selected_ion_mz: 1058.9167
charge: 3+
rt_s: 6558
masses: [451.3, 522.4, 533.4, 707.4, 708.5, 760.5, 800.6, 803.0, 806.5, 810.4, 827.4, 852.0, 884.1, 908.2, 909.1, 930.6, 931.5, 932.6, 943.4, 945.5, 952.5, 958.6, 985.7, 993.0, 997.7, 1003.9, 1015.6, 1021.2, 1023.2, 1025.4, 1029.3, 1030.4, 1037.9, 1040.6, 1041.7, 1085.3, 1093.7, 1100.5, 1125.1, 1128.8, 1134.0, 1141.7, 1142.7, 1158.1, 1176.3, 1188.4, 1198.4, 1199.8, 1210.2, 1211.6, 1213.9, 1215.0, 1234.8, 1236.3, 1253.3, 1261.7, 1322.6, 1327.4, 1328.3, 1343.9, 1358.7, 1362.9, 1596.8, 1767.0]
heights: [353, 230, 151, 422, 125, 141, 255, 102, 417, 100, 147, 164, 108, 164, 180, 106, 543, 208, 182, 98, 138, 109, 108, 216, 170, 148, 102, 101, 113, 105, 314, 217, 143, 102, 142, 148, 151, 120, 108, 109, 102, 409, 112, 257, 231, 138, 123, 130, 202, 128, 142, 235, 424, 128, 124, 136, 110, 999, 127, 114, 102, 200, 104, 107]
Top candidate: (tmtpro)-LDPGLMPLPDTAAGLEWSSLVNAAK(tmtpro) [highly likely, 90%]
Mods: a TMTpro tag on the N-terminus and a TMTpro tag on K25 | Explained intensity: 55% | Cleavages seen: 14 of 24 | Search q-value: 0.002 | Organism: Homo sapiens | Observed mass: 3173.728 Da | Order not shown by the fragments: L1-D2, P3-L5, P7-L8, P9-A13, E16-W17, N22-A23
Fragment annotation: 451.3 (y1), 522.4 (y2), 533.4 (b2), 707.4 (y4), 708.5 (y4 iso1), 800.6 (b5), 806.5 (y5), 827.4 (b14++), 852.0 (y14-H2O++), 884.1 (b15++), 931.5 (b6), 932.6 (b6 iso1), 1041.7 (b17++), 1085.3 (b18++), 1093.7 (y8), 1128.8 (b19++), 1141.7 (b8), 1142.7 (b8 iso1), 1176.3 (b20-H2O++), 1188.4 (y20++), 1234.8 (b21++), 1261.7 (y9-H2O), 1327.4 (b23++), 1362.9 (b24++), 1596.8 (b13), 1767.0 (b15)

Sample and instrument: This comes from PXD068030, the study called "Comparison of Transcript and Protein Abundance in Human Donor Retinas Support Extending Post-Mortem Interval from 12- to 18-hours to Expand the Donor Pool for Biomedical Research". Species: Homo sapiens. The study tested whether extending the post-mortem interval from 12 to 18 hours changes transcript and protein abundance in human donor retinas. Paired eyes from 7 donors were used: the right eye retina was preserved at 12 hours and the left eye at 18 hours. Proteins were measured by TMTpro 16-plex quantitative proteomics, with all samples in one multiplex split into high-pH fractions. Conditions of this sample: material: retina (macular punch inferior to fovea); mixed in multiplex: post-mortem interval 12 h and 18 h, 7 donors; fraction: high pH fraction 32% acetonitrile. Protease: trypsin. Instrument used: Orbitrap Eclipse. Fragmentation used: CID. Expect fragment mass errors of up to 0.5 m/z.